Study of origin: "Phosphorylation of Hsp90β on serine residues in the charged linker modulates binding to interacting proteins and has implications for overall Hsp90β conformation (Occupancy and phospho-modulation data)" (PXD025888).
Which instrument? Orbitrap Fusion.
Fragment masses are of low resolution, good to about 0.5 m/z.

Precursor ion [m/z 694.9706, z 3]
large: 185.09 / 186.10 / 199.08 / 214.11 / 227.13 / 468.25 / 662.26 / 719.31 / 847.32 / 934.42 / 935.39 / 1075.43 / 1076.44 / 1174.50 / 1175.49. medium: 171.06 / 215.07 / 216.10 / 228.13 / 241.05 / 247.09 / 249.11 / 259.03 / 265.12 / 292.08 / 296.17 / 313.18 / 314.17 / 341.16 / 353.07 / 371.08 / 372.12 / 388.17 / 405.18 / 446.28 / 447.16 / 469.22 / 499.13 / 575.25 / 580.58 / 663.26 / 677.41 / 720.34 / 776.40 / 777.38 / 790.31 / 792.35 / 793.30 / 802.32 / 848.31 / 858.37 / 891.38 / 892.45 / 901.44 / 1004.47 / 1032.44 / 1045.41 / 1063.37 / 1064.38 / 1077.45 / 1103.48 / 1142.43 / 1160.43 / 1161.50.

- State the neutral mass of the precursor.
  Result 2081.890 Da; calc: (m/z − 1.00728) × 3.

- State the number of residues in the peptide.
  It has 18 residues.

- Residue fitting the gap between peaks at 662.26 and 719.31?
  Delta = 57.05; match: glycine (G) (residue mass 57.02).

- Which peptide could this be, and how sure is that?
  IYQEEEMPESGAGSEFNR[Label:13C(6)15N(4)] (firm, 99%)

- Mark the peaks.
  y1 = 185.09, y3 = 446.28, y4 = 575.25, y5 = 662.26, y6 = 719.31, y7 = 790.31, y8 = 847.32, y9 = 934.42, y10 = 1063.37, y11 = 1160.43, y11^2 = 580.58, b3 = 405.18, b6 = 792.35, y10-H2O = 1045.41, y11-H2O = 1142.43, b3-NH3 = 388.17, a2 = 249.11, y6 iso1 = 720.34, y8 iso1 = 848.31, y9 iso1 = 935.39, y10 iso1 = 1064.38, y11 iso1 = 1161.50

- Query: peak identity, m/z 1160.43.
  The identity of the m/z 1160.43 peak is y11: the last 11 residues (PESGAGSEFNR), charge 1+.

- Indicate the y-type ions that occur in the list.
  y1, y3, y4, y5, y6, y7, y8, y9, y10 and y11.